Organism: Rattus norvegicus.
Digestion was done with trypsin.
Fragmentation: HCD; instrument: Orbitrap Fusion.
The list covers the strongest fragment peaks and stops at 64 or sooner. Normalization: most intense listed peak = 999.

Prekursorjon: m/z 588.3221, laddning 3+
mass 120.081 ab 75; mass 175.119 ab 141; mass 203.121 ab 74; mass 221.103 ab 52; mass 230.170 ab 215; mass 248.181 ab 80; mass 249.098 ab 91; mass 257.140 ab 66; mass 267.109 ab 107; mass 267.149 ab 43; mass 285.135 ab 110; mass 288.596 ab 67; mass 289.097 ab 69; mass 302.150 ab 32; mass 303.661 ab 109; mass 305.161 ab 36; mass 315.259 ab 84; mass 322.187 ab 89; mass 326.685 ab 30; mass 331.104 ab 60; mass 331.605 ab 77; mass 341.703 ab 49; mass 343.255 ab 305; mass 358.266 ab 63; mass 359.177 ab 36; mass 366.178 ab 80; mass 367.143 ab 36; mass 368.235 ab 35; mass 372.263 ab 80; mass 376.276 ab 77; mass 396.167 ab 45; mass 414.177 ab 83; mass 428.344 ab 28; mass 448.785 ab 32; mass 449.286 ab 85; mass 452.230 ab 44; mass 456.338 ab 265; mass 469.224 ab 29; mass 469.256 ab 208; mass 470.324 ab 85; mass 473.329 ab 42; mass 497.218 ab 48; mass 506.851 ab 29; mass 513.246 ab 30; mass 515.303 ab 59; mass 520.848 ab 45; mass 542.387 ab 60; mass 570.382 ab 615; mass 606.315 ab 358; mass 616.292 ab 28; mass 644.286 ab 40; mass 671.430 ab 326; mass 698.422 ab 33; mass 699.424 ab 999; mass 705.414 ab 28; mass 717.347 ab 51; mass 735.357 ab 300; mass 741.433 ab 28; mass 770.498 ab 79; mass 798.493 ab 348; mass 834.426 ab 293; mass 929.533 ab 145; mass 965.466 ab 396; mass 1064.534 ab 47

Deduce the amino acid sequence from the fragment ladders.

Neutral mass 1761.944 Da (precursor m/z 588.3221, 3+).

y series, read from the C-terminus, beginning at water plus a proton (19.018):
y1 175.119: +156.101 = R
y2 322.187: +147.068 = F
y3 469.256: +147.069 = F
y4 606.315: +137.059 = H
y5 735.357: +129.042 = E
y6 834.426: +99.069 = V
y7 965.466: +131.040 = M
y8 1064.534: +99.068 = V
Delta (MH+ - last y): 698.42 = a stretch that the mass alone does not identify

b ladder, starting at 1.007 for a proton, read from the N-terminus:
b1 343.255: +342.248 = L/I with the terminal +229.16
b2 456.338: +113.083 = L/I
b3 570.382: +114.044 = N
b4 699.424: +129.042 = E
b5 798.493: +99.069 = V
b6 929.533: +131.040 = M

The assignment is (tmt)-LLNEVMVEHFFR, and calculation gives its mass as 1761.944 Da. Note that the steps do not separate L from I.

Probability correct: 99%
Identified fragments: 699.424: b4, 570.382: b3, 965.466: y7, 606.315: y4, 798.493: b5, 671.430: a4, 343.255: b1, 735.357: y5, 834.426: y6, 456.338: b2, 230.170: tag ion, 469.256: y3, 929.533: b6, 175.119: y1, 285.135: HF internal, 303.661: y4++, 267.109: EH internal, 249.098: EH-H2O internal, 322.187: y2, 315.259: a1, 414.177: EHF internal, 366.178: VEH internal, 770.498: a5, 120.081: immonium F, 257.140: HF-CO internal, 542.387: a3, 717.347: y5-H2O, 497.218: MVEH internal, 1064.534: y8, 396.167: EHF-H2O internal, 452.230: y3-NH3, 305.161: y2-NH3, 359.177: y5-H2O++, 513.246: VEHF internal, 428.344: a2